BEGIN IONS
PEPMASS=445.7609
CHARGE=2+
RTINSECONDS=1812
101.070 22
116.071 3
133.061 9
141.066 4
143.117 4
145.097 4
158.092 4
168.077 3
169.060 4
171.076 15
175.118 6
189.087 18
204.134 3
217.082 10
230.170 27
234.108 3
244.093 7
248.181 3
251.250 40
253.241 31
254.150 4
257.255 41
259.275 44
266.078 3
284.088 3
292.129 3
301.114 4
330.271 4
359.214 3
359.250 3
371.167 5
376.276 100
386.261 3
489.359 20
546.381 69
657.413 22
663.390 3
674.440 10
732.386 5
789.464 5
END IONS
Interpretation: GADASLK[TMT6plex], probability 85%
Mods: a TMT 6/10/11-plex tag on K7; Calculated monoisotopic mass: 889.5072 Da; Matched intensity: 31%; Residues the ladder does not order: G1-D3, A4-S5
Ions assigned: 101.07 [a2+], 230.17 [whole tag], 244.09 [b3+], 359.25 [y1-NH3+], 376.28 [y1+], 489.36 [y2+]

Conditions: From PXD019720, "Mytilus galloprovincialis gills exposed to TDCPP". The sample was prepared from Mytilus galloprovincialis. Conditions of this sample: run type: fraction series; material: gills; mixed conditions: control, solvent control (acetone) and TDCPP 10 µg/L at 7 and 28 days; extract: high pH reversed-phase peptide fraction; fraction: fraction 1. The proteins were cleaved with trypsin. Instrument: LTQ Orbitrap Elite.